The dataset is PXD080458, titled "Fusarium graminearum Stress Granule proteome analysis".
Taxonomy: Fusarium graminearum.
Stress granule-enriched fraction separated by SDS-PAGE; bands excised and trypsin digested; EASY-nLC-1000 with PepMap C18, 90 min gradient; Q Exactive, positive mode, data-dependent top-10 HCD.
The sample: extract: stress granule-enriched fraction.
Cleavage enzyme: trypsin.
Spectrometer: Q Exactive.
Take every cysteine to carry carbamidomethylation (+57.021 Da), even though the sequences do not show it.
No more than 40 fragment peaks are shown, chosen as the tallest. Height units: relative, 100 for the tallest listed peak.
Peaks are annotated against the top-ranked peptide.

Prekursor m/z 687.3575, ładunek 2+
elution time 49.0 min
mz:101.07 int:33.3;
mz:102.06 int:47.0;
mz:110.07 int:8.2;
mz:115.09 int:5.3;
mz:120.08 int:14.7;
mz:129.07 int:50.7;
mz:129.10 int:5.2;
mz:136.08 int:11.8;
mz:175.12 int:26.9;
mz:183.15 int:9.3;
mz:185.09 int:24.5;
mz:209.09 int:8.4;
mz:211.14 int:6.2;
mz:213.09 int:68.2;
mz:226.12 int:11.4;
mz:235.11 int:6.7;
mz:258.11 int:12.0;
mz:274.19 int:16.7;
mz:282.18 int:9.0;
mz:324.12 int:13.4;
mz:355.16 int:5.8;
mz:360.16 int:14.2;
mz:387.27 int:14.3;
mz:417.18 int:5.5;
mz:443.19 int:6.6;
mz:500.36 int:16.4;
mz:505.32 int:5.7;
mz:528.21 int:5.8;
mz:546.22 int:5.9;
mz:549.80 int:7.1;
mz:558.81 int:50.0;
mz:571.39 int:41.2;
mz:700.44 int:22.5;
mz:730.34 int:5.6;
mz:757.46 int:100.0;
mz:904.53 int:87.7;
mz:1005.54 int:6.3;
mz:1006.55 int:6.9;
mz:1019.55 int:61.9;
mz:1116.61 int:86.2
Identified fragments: [(175.12, "y1"), (274.19, "y2"), (387.27, "y3"), (500.36, "y4"), (571.39, "y5"), (700.44, "y6"), (757.46, "y7"), (904.53, "y8"), (1019.55, "y9"), (1116.61, "y10"), (558.81, "y10^2"), (129.07, "b2"), (258.11, "b3"), (355.16, "b4"), (549.80, "y10-H2O^2"), (101.07, "a2"), (185.09, "int(PD-CO)"), (213.09, "int(PD)"), (360.16, "int(PDF)"), (417.18, "int(PDFG)"), (546.22, "int(PDFGE)"), (102.06, "imm E"), (120.08, "imm F")]
Interpretation: GAEPDFGEALIVR
P(correct): 99%
Elemental formula: C61H96N16O20; Calculated mass: 1372.6987 Da; Explained intensity: 86%; Backbone bonds with an ion: 11 of 12; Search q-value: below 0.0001; Protein: Uncharacterized protein (FUG_LOCUS89403, A0A2H3HL50); Residues: 302-314; Taxon: Gibberella zeae; Observed mass: 1372.700 Da; Order not fixed by the main ion series: G1-A2